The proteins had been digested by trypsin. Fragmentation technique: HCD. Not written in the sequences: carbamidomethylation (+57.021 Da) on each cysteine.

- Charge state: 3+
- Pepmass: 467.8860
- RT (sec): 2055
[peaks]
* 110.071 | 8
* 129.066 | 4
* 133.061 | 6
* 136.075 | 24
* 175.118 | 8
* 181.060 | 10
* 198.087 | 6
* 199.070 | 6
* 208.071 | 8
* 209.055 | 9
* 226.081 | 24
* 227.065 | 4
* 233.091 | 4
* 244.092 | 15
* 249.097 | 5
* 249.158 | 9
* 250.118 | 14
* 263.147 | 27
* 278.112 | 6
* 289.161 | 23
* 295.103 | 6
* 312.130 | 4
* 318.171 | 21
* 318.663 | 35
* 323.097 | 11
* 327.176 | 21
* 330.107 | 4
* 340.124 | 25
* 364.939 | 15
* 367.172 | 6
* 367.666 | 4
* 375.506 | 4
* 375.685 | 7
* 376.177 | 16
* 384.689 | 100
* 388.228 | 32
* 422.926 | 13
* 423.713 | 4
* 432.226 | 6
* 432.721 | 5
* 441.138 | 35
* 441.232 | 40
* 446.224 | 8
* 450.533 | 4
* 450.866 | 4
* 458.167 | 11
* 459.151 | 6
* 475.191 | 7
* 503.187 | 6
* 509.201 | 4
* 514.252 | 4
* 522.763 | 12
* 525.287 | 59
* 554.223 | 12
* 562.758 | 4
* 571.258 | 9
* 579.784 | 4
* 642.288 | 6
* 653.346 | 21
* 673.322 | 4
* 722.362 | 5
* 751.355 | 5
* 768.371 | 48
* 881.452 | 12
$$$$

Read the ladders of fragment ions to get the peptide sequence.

The 3+ precursor ion, m/z 467.8860, has neutral mass 1400.636 Da.

Starting from water plus a proton (19.018), the y series reads from the C-terminus:
y1 175.118: +156.100 = R
y2 289.161: +114.043 = N
y3 388.228: +99.067 = V
y4 525.287: +137.059 = H
y5 653.346: +128.059 = Q
y6 768.371: +115.025 = tentatively D
y7 881.452: +113.081 = L/I
Gap from the last y ion to MH+: 520.19 = residues left unassigned

Combined: {520.19}L{115.025}QHVNR. These steps give only the mass of each gap. I and L are not distinguished.

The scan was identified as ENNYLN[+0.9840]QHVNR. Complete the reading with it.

ENNY weighs 520.192, for the gap of 520.19.
N[+0.9840] weighs 115.027, for the gap of 115.025.
Calculated mass 1400.643 Da; observed 1400.636 Da.

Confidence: 99%
Ion assignments:
- 110.071: immonium H
- 136.075: immonium Y
- 175.118: y1
- 226.081: b2-H2O
- 227.065: b2-NH3
- 244.092: b2
- 250.118: int(NY-CO)
- 263.147: y4^2
- 278.112: int(NY)
- 289.161: y2
- 318.663: y5-NH3^2
- 327.176: y5^2
- 340.124: b3-H2O
- 376.177: y6-NH3^2
- 384.689: y6^2
- 388.228: y3
- 432.721: y7-NH3^2
- 441.232: y7^2
- 503.187: b4-H2O
- 514.252: y8-NH3^2
- 522.763: y8^2
- 525.287: y4
- 579.784: y9^2
- 653.346: y5
- 768.371: y6
- 881.452: y7